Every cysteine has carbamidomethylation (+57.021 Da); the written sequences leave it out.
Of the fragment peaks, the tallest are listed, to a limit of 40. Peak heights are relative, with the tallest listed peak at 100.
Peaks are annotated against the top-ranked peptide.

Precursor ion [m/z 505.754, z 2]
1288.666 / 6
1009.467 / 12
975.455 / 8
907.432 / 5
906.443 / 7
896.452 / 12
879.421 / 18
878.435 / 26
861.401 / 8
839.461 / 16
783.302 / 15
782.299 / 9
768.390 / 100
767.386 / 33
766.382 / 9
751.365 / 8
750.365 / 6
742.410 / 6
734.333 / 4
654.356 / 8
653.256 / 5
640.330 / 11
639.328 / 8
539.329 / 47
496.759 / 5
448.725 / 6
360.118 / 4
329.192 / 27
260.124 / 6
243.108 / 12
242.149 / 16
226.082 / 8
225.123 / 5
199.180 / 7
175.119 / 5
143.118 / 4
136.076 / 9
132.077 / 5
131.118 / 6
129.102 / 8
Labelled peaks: y1 at 175.119; y3 at 329.192; y5 at 539.329; y6 at 654.356; y7 at 768.390; y8 at 896.452; b2 at 243.108; y7-NH3 at 751.365; y8-NH3 at 879.421; b2-NH3 at 226.082
Possible identities:
1. NQNDPLPGR | 0.99
Cleavages seen: 6 of 8 | Species: Mus musculus | Observed mass: 1009.493 Da

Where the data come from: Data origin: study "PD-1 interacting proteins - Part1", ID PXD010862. The specimen is from Mus musculus. The sample was digested using trypsin. MS used: Orbitrap Fusion Lumos. The peak lists were processed by MaxQuant, which moves fragments of known charge to their 1+ m/z.